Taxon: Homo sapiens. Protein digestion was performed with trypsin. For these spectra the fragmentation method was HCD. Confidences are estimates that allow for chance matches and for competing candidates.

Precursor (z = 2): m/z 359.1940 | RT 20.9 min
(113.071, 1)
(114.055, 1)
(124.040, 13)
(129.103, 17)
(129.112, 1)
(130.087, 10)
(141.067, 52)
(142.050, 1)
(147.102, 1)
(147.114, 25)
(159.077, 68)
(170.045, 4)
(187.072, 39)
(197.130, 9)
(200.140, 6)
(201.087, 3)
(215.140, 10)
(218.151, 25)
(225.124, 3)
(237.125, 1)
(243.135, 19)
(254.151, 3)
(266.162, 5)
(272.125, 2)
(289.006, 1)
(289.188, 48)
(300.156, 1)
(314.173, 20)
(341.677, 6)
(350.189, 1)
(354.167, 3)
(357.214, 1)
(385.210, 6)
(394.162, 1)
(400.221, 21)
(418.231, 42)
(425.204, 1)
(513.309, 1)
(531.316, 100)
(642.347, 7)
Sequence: GELEAAK (prob. 0.99)
Mods: none
Molecular formula: C30H52N8O12
Theoretical neutral mass: 716.3705 Da
Error: +4.1 ppm
Matched intensity: 83%
Cleavages seen: 5 of 6
Stretches of unproven order: G1-E2
Fragment matches:
y1-H2O 129.10
y1-NH3 130.09
y1 147.11
a2 159.08
b2 187.07
y2-H2O 200.14
int. EA 201.09
int. EL-CO 215.14
y2 218.15
int. EL-H2O 225.12
int. EL 243.14
y5 2+ 266.16
int. EAA 272.13
y3 289.19
b3 300.16
int. LEA 314.17
precursor-H2O 2+ 350.19
int. LEAA 385.21
y4-H2O 400.22
y4 418.23
y5-H2O 513.31
y5 531.32
y6-H2O 642.35